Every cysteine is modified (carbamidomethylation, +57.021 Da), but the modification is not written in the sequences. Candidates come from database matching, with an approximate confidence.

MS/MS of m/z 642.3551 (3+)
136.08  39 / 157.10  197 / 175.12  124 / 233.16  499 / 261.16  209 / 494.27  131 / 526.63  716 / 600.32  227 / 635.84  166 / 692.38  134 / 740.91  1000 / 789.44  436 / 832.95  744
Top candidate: LFSPPLAPELASELRER
Certainty: 90%
Mods: none
Molecular formula: C87H141N23O26
Backbone bonds with an ion: 7 of 16
Source protein: Bifunctional glutamine synthetase adenylyltransferase/adenylyl-removing enzyme (glnE, Q88QZ4)
Protein positions: 604-620
Species: Pseudomonas putida
Neutral mass: 1924.043 Da
Labelled peaks: y1 (175.12) | a2 (233.16) | b2 (261.16) | y14+++ (526.63) | y10++ (600.32) | y11++ (635.84) | y12++ (692.38) | y13++ (740.91) | y14++ (789.44) | y15++ (832.95)

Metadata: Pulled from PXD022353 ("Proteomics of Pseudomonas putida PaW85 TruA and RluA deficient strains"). Species of origin: Pseudomonas putida KT2440. Conditions of this sample: strain: PaW85 (KT2440 isogenic); material: whole cells; genotype: truA deletion; medium: M9 glucose + casamino acids; time: mid-log phase. Protein digestion was performed with trypsin. The mass spectrometer used for acquisition was LTQ Orbitrap XL.